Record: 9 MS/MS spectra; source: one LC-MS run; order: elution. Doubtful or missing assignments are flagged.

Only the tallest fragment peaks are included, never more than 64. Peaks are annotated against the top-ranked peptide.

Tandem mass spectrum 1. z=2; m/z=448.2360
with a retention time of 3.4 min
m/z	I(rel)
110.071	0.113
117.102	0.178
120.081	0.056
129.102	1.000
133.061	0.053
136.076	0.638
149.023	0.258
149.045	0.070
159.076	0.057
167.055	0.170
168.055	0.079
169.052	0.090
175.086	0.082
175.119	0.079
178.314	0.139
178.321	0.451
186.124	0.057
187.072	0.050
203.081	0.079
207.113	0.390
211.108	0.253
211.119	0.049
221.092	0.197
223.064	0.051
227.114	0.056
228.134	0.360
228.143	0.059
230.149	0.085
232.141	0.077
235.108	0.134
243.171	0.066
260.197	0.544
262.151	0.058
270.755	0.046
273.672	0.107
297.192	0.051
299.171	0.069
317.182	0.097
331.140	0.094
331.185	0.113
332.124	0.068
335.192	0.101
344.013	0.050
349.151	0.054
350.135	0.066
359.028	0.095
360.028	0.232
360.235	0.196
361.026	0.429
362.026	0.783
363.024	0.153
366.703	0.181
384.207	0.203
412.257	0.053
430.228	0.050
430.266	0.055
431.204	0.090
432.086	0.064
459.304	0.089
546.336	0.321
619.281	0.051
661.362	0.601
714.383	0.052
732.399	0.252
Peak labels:
175.119,y1 +R
232.141,y2 +G
360.235,y3 +K
459.304,y4 +V
546.336,y5 +S
273.672,y5(2+)
661.362,y6 +D
331.185,y6(2+)
732.399,y7 +A
366.703,y7(2+)
235.108,b2 +YA
350.135,b3 +D
714.383,y7-H2O
332.124,b3-H2O
207.113,a2
430.228,int. DSVK
136.076,imm(Y)
Potential peptides: {"YADSVKGR": 0.99}

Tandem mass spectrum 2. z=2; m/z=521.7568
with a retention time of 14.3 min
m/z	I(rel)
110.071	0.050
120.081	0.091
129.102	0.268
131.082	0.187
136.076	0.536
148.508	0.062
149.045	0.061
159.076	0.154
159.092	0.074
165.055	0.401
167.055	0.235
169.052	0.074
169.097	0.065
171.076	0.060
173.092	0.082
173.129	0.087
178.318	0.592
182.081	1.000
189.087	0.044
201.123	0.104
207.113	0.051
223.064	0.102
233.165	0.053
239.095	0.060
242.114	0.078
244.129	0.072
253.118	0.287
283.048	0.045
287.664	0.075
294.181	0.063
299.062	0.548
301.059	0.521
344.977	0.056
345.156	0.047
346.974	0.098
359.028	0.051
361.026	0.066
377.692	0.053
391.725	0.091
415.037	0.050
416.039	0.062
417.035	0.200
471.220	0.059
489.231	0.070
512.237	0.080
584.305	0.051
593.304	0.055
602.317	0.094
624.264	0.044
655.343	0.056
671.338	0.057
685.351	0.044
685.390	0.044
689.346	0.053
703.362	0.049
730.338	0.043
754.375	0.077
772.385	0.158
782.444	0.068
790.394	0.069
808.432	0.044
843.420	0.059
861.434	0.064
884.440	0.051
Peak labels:
182.081,y1 +Y
253.118,y2 +A
884.440,y8
159.076,b2 +SA
489.231,b5 +DKS
602.317,b6 +I
689.346,b7 +S
790.394,b8 +T
861.434,b9 +A
471.220,b5-H2O
584.305,b6-H2O
671.338,b7-H2O
772.385,b8-H2O
843.420,b9-H2O
131.082,a2
136.076,imm(Y)
Potential peptides: {"SADKSISTAY": 0.99}

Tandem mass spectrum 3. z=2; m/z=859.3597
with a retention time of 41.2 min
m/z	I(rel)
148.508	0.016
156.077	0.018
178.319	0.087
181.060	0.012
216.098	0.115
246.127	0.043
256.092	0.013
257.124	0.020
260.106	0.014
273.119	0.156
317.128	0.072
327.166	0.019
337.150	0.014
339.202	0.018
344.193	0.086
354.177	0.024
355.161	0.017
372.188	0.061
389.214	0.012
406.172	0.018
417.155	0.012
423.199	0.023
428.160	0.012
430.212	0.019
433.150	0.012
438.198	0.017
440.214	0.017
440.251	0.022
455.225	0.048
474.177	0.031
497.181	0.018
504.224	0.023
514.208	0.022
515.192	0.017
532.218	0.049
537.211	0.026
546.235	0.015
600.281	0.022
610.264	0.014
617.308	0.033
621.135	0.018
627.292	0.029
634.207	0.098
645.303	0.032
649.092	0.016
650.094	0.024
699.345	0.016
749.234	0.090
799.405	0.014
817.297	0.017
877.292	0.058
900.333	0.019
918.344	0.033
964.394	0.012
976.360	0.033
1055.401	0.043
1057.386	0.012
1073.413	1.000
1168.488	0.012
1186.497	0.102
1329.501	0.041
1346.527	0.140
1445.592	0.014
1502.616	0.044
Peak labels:
156.077,y1 +H
257.124,y2 +T
417.155,y3 +C(cam)
474.177,y4 +G
634.207,y5 +C(cam)
749.234,y6 +D
877.292,y7 +Q
976.360,y8 +V
1073.413,y9 +P
537.211,y9(2+)
1186.497,y10 +I
1346.527,y11 +C(cam)
1445.592,y12 +V
1502.616,y13 +G
216.098,b2 +SQ
273.119,b3 +G
372.188,b4 +V
532.218,b5 +C(cam)
645.303,b6 +I
1055.401,y9-H2O
1168.488,y10-H2O
1329.501,y11-NH3
256.092,b3-NH3
354.177,b4-H2O
355.161,b4-NH3
514.208,b5-H2O
515.192,b5-NH3
627.292,b6-H2O
344.193,a4
504.224,a5
617.308,a6
260.106,int. VC(cam)
317.128,int. GVC(cam)
430.212,int. GVC(cam)I
440.214,int. PVQD
Potential peptides: {"SQGVC(cam)IPVQDC(cam)GC(cam)TH": 0.99}

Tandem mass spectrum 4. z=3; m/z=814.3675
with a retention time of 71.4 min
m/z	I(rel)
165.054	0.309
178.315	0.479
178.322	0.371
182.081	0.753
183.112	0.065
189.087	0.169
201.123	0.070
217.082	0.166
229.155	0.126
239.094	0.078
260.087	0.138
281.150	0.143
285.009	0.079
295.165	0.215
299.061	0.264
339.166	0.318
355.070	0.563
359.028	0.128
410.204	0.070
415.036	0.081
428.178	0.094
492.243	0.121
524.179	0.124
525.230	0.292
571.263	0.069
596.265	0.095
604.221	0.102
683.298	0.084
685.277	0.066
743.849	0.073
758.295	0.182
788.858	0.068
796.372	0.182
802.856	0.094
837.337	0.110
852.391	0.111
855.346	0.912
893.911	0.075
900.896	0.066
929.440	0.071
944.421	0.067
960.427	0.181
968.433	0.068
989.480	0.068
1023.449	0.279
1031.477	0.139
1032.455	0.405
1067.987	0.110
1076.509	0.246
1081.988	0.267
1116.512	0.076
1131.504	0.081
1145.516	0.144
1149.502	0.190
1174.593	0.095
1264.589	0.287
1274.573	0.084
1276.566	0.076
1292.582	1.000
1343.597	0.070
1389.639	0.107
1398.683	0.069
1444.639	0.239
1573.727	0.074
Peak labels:
182.081,y1 +Y
295.165,y2 +L
1149.502,y11
217.082,b2 +SE
604.221,b6
1031.477,b10
1145.516,b11 +N
1292.582,b12 +F
1389.639,b13 +P
743.849,b14(2+) +P
1573.727,b15 +S
944.421,b18(2+) +QDA
1131.504,y11-H2O
968.433,y18-NH3(2+)
685.277,b7-H2O
1274.573,b12-H2O
189.087,a2
1264.589,a12
260.087,int. SGD
410.204,int. PPSQ
428.178,int. PSQD
525.230,int. PPSQD
596.265,int. PPSQDA
Potential peptides: {"SESGQN(deam)VTARNFPPSQDASGDLY": 0.70, "SESGQ(deam)NVTARNFPPSQDASGDLY": 0.30}
The site of the modification is ambiguous.

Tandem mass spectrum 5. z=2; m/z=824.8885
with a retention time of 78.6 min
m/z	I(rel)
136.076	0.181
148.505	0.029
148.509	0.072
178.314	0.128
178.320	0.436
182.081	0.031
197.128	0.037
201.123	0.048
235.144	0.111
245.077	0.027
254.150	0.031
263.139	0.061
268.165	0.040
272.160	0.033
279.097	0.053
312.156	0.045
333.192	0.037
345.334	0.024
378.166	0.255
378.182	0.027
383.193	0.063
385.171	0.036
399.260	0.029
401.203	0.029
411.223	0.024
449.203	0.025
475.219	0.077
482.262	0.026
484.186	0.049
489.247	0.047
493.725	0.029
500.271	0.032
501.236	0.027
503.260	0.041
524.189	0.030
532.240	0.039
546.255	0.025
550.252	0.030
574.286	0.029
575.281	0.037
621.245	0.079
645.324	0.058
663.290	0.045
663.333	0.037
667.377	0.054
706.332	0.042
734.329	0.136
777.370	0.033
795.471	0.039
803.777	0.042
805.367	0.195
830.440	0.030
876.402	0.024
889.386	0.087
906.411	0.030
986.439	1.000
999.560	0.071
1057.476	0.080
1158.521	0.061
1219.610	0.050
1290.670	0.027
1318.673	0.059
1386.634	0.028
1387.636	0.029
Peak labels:
182.081,y1 +Y
503.260,y4 +HLA
663.290,y5 +C(cam)
889.386,y7 +PE
986.439,y8 +P
493.725,y8(2+)
1057.476,y9 +A
1158.521,y10 +T
1386.634,y12 +N(deam)L
263.139,b2 +VY
378.166,b3 +N(deam)
663.333,b6 +LTA
574.286,b5-H2O
645.324,b6-H2O
235.144,a2
279.097,int. YN(deam)
401.203,int. N(deam)LTA
484.186,int. PPEC(cam)
524.189,int. PEC(cam)H
621.245,int. PPEC(cam)H
734.329,int. PPEC(cam)HL
136.076,imm(Y)
1387.636,y12 13C
Potential peptides: {"VYN(deam)LTAPPEC(cam)HLAY": 0.99}

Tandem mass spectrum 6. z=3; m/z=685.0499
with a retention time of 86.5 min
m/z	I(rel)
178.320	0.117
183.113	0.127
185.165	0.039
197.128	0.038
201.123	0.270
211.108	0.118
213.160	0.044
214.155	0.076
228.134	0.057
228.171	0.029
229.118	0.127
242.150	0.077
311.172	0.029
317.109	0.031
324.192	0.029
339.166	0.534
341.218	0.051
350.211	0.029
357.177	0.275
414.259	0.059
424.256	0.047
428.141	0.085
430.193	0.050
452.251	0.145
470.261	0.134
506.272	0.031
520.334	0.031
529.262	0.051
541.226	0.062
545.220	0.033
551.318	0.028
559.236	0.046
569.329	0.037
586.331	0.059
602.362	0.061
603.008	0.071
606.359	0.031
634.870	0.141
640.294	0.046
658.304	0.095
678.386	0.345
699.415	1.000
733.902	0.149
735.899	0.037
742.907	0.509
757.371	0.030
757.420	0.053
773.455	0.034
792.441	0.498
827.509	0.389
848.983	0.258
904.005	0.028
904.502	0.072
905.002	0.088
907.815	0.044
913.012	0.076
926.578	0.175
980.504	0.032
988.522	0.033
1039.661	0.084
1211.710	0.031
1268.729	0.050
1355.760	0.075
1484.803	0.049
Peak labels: -
Potential peptides: unknown

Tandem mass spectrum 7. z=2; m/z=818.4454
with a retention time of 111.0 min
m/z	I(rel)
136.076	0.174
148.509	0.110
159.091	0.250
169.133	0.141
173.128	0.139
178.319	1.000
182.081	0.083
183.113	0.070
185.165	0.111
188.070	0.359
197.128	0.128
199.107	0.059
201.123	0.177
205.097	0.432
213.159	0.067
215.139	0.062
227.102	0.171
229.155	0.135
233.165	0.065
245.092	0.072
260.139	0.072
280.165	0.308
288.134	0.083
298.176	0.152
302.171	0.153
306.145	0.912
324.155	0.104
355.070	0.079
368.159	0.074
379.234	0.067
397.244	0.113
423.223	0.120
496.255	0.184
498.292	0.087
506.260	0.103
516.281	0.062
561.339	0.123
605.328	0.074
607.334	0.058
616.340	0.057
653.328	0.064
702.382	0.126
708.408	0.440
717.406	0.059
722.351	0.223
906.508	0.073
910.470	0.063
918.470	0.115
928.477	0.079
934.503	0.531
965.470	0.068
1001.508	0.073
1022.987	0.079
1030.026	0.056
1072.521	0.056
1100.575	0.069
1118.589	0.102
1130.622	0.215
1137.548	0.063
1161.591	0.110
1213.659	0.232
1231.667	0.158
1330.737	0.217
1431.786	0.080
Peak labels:
205.097,y1 +W
306.145,y2 +T
506.260,y4 +TV
605.328,y5 +V
702.382,y6 +P
928.477,y8 +PE
213.159,b2 +LV
561.339,b5 +KGY
708.408,b6 +F
934.503,b8 +PE
516.281,b9(2+) +P
1130.622,b10 +V
1231.667,b11 +T
616.340,b11(2+)
1330.737,b12 +V
1431.786,b13 +T
288.134,y2-H2O
910.470,y8-H2O
1213.659,b11-H2O
607.334,b11-H2O(2+)
185.165,a2
906.508,a8
169.133,int. PV-CO
173.128,int. VT-CO
183.113,int. VT-H2O
197.128,int. PV
199.107,int. PE-CO
201.123,int. VT
227.102,int. PE
280.165,int. PVT-H2O
298.176,int. PVT
302.171,int. TVT
324.155,int. PEP
368.159,int. GYF
397.244,int. PVTV
423.223,int. PEPV
496.255,int. KGYF
498.292,int. PVTVT
136.076,imm(Y)
159.091,imm(W)
Potential peptides: {"LVKGYFPEPVTVTW": 0.99}

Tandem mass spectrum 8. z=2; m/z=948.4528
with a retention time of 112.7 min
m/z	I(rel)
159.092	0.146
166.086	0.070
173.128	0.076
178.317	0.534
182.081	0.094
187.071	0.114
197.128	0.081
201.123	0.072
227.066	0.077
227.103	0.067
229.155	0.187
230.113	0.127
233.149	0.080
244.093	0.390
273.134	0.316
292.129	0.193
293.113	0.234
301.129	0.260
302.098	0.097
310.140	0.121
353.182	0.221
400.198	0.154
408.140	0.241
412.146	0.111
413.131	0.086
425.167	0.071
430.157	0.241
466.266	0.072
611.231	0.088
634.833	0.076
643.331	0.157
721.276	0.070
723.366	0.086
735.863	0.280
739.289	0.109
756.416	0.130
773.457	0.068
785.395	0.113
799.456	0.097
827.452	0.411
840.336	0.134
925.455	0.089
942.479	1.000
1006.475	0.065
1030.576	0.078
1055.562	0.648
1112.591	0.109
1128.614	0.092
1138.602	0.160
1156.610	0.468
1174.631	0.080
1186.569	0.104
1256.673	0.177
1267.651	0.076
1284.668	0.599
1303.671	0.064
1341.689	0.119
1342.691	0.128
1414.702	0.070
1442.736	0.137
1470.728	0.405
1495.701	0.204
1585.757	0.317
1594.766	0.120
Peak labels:
182.081,y1 +Y
310.140,y2 +Q
425.167,y3 +D
611.231,y5 +GE
739.289,y6 +Q
840.336,y7 +T
1495.701,y13
1594.766,y14 +V
301.129,b2 +NW
400.198,b3 +V
643.331,b5 +SR
756.416,b6 +L
827.452,b7 +A
942.479,b8 +N(deam)
1055.562,b9 +L
1156.610,b10 +T
1284.668,b11 +Q
1341.689,b12 +G
1470.728,b13 +E
735.863,b13(2+)
1585.757,b14 +D
292.129,y2-H2O
293.113,y2-NH3
408.140,y3-NH3
721.276,y6-H2O
925.455,b8-NH3
1138.602,b10-H2O
1267.651,b11-NH3
273.134,a2
799.456,a7
1128.614,a10
1256.673,a11
1442.736,a13
187.071,int. AN(deam)
230.113,int. TQ
244.093,int. DQ
302.098,int. GED
430.157,int. QGED
159.092,imm(W)
1342.691,b12 13C
Potential peptides: {"NWVSRLAN(deam)LTQGEDQY picked at isotope +1": 0.90}

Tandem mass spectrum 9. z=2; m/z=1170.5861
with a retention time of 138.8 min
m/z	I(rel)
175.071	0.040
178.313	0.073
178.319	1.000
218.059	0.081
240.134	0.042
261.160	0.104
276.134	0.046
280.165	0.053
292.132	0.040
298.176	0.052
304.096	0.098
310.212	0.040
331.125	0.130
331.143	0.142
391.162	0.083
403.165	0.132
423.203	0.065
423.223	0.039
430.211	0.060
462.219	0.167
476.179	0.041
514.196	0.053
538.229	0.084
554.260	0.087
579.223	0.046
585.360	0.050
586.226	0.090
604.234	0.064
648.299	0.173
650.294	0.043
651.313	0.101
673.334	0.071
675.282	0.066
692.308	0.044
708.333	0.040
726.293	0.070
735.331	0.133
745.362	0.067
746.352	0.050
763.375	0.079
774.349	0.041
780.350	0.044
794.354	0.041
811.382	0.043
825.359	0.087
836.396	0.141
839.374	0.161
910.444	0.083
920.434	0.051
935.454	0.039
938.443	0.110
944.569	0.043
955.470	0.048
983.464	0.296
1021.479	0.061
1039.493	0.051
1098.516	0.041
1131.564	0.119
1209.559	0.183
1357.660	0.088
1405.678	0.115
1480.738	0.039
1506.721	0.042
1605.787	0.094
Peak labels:
462.219,y5
648.299,y6 +W
735.331,y7 +S
935.454,y9 +TV
1131.564,y11 +PV
1357.660,y13 +PE
218.059,b2 +GC(cam)
331.143,b3 +L
430.211,b4 +V
673.334,b6 +KD
836.396,b7 +Y
983.464,b8 +F
1209.559,b10 +PE
1405.678,b12 +PV
1506.721,b13 +T
1605.787,b14 +V
955.470,a8
280.165,int. PVT-H2O
298.176,int. PVT
331.125,int. N(deam)SGA
423.223,int. PEPV
476.179,int. SWN(deam)S
554.260,int. KDYF
Potential peptides: {"GC(cam)LVKDYFPEPVTVSWN(deam)SGAL": 0.90}

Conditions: Sample source (organism): Homo sapiens. The study asks whether a non-polymerizing form of uromodulin that keeps the external hydrophobic patch (THP+EHP) exists in urine and serum. Uromodulin was immunoprecipitated from human urine (after removing polymerizing THP) or from serum and digested with trypsin or chymotrypsin to map its C terminus by LC-MS/MS with different fragmentation modes. Sample details: method: Orbitrap Fusion Lumos, chymotrypsin digest, EThcD. enzyme=chymotrypsin. Fragmentation type: HCD.